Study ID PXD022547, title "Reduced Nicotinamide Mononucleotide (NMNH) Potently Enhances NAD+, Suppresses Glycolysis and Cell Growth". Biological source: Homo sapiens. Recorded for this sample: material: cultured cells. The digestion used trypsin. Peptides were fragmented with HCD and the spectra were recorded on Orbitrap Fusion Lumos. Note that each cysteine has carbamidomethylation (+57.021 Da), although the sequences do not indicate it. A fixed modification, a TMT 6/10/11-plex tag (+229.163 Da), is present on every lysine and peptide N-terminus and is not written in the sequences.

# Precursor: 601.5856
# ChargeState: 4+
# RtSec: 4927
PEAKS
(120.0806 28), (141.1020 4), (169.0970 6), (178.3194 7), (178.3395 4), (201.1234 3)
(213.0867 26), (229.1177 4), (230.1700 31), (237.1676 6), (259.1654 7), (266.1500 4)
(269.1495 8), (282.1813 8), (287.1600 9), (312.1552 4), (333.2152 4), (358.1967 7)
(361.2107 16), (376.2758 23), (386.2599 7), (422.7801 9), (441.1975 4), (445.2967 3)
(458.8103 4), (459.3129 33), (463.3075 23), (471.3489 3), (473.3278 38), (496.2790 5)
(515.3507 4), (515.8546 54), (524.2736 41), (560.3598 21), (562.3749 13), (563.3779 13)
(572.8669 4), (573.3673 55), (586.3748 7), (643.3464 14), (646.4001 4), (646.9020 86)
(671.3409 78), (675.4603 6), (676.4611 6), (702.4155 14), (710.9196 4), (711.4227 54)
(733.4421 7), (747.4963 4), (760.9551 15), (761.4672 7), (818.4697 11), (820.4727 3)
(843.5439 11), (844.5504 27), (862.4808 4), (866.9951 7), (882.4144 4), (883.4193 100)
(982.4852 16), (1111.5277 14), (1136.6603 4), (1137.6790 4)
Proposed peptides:
1) MYFPDVEFDIKSPK (confidence 0.99)
PTMs: only the fixed ones
Formula: C105[13C]12H178N19[15N]3O29S
Theoretical neutral mass: 2402.3164 Da
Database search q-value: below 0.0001
From protein: Neuroblast differentiation-associated protein AHNAK (AHNAK, Q09666)
Residues: 5088-5101
Species: Homo sapiens
Neutral mass: 2402.313 Da
Fragment matches:
- 376.28: y1
- 473.33: y2
- 237.17: y2(2+)
- 560.36: y3
- 459.31: y4(2+)
- 515.85: y5(2+)
- 573.37: y6(2+)
- 646.90: y7(2+)
- 711.42: y8(2+)
- 760.96: y9(2+)
- 818.47: y10(2+)
- 867.00: y11(2+)
- 361.21: b1
- 524.27: b2
- 671.34: b3
- 883.42: b5
- 982.49: b6
- 1111.53: b7
- 702.42: y8-18(2+)
- 333.22: a1
- 496.28: a2
- 643.35: a3
- 201.12: int VE-28
- 213.09: int PD
- 229.12: int VE
- 312.16: int PDV
- 441.20: int PDVE
- 445.30: int KS
- 471.35: int IK
- 586.37: int DIK
- 733.44: int FDIK
- 120.08: F immonium
- 230.17: cleaved tag